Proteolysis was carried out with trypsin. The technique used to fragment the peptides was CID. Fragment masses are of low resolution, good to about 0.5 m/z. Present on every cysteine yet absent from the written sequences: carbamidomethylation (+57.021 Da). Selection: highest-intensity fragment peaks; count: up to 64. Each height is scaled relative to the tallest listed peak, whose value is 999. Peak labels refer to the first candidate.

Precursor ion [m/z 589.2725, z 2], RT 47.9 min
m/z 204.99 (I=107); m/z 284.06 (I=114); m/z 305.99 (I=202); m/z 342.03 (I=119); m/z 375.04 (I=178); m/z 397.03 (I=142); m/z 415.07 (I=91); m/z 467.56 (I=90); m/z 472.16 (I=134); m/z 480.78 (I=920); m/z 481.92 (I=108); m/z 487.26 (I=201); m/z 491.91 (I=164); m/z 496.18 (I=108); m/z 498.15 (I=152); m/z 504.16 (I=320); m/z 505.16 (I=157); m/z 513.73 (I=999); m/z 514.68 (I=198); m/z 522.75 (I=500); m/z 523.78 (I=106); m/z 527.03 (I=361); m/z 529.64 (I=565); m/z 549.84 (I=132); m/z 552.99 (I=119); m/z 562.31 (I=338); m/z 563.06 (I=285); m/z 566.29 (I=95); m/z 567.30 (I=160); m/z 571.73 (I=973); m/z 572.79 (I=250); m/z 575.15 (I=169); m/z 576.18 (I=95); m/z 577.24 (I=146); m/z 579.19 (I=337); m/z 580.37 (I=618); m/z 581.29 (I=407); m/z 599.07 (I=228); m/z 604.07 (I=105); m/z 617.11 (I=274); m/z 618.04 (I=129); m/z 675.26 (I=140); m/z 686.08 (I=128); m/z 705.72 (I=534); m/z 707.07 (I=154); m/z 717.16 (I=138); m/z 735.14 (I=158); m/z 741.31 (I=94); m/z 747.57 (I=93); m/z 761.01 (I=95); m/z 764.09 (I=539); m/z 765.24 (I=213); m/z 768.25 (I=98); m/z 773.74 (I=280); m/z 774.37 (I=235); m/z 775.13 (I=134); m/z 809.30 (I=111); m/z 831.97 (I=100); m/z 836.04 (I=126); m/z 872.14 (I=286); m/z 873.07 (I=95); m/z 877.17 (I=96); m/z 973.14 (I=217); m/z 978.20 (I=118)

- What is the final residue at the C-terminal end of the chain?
  D (aspartate).

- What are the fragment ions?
  204.99 y2 | 305.99 y3 | 491.91 y4 | 579.19 y5 | 707.07 y6 | 836.04 y7 | 342.03 b3 | 599.07 b5 | 686.08 b6 | 872.14 b7 | 973.14 b8 | 580.37 parent-H2O(2+) | 873.07 b7+i

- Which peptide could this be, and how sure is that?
  EIVEQSWTAD
Chance of being right: 0.99

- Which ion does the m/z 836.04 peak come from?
  The ion y7 gives the peak at m/z 836.04; it corresponds to the last 7 residues (EQSWTAD), charge 1+.